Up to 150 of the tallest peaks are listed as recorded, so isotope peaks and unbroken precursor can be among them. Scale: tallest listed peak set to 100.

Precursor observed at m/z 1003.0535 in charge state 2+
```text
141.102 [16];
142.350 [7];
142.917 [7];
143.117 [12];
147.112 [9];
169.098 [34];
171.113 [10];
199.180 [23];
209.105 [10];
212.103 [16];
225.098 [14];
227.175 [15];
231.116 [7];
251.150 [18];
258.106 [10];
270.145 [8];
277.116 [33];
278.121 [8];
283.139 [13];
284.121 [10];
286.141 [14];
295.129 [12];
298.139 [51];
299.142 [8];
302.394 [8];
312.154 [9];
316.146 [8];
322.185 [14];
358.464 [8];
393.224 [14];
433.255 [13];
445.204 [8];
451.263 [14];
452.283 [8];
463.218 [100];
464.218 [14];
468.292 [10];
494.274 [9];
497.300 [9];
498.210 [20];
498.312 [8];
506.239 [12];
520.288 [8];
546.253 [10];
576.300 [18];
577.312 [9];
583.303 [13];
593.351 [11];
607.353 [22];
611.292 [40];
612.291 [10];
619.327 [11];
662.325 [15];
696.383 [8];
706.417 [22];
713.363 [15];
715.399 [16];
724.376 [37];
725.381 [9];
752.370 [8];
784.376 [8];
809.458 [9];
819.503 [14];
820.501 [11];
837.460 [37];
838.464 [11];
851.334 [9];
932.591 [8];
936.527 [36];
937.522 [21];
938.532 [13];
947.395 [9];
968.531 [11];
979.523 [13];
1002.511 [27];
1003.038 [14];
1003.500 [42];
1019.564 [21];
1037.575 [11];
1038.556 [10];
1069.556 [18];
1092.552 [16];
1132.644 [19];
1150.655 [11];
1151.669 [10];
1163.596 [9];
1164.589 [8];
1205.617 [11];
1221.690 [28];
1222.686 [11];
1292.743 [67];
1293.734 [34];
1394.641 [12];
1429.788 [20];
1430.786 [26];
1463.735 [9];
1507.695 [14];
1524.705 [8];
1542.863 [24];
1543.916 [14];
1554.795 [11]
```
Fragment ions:
295.129	y2
463.218	y4
576.300	y5
713.363	y6
968.531	y9
1069.556	y10
227.175	b2
451.263	b4
611.292	b5
724.376	b6
837.460	b7
936.527	b8
1037.575	b9
1150.655	b10
1221.690	b11
1292.743	b12
1429.788	b13
715.399	b13++
1542.863	b14
277.116	y2-H2O
445.204	y4-H2O
433.255	b4-H2O
1019.564	b9-H2O
1132.644	b10-H2O
199.180	a2
696.383	a6
1003.038	precursor++
141.102	int(PA-CO)
169.098	int(PA)
225.098	int(SH)
251.150	int(HL)
298.139	int(PAE)
322.185	int(AHL)
393.224	int(LAAH)
498.210	int(LSHC[+57.0215])
278.121	y2-H2O 13C
299.142	int(PAE) 13C
464.218	y4 13C
612.291	b5 13C
725.381	b6 13C
838.464	b7 13C
1222.686	b11 13C
1430.786	b13 13C
Best candidate: LLSHC[+57.0215]LLVTLAAHLPAEF
Confidence: 99%
Lower-ranked matches: n/a
Mods: carbamidomethylation on C5
Mass error: +2.9 ppm
Explained intensity: 57%
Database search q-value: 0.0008
Taxon: Homo sapiens
Observed mass: 2004.092 Da
Peptide ends: one end was not made by the enzyme
Stretches of unproven order: S3-H4, P15-A16, E17-F18

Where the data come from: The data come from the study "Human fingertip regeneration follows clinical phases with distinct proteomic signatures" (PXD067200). Organism of origin: Homo sapiens. Recorded for this sample: material: wound fluid; clinical group: fingertip amputation wound; treatment: silicone finger cap. Proteolysis: trypsin. Instrument: Q Exactive HF.